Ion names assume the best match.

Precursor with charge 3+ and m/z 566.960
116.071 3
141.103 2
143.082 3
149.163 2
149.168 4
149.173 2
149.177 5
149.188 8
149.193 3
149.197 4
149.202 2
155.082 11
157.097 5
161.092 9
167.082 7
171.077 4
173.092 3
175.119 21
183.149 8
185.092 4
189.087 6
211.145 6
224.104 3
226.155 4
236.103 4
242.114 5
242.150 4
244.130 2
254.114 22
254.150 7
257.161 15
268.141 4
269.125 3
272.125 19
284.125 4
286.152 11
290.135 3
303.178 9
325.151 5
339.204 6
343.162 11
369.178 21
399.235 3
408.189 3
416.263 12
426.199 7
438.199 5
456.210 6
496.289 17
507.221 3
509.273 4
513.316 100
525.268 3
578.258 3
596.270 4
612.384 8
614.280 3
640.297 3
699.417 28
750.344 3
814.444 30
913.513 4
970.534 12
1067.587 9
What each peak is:
y_4+ 513.316
y_7+ 814.444
y_6+ 699.417
int. PSSP 369.178
y_1+ 175.119
b_3-H2O+ 272.125
y_4-NH3+ 496.289
y_4++ 257.161
y_3+ 416.263
y_9+ 970.534
int. PG 155.082
b_4-H2O+ 343.162
y_2-NH3+ 286.152
a_2+ 161.092
y_2+ 303.178
y_10+ 1067.587
y_5+ 612.384
int. PL-CO 183.149
int. PS-H2O 167.082
int. PGV 254.150
int. PSSPG 426.199
int. PL 211.145
int. PLQ 339.204
int. PGVDS 456.210
b_2+ 189.087
int. SPG 242.114
int. GV 157.097
b_2-H2O+ 171.077
y_8+ 913.513
int. PS 185.092
int. LQ 242.150
int. PSSPGV 525.268
b_7-H2O+ 614.280
int. TA 173.092
y_3-NH3+ 399.235
int. SPG-H2O 224.104
b_3+ 290.135
Peptide matches:
#1 TSTAPSSPGVDSVPLQR | 99%
Molecular formula: C71H119N21O27; Share of listed intensity explained: 79%; From protein: Catenin delta-2 (Ctnnd2, O35927); Taxon: Mus musculus; Precursor neutral mass: 1697.858 Da; Order not shown by the fragments: T1-S2, A4-S7

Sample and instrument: The sample under study is from Mus musculus. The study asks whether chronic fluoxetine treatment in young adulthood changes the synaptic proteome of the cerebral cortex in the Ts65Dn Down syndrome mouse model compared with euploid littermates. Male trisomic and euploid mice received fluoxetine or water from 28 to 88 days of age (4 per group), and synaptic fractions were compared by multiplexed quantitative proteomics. enzyme=trypsin. Instrument of acquisition: Orbitrap Fusion.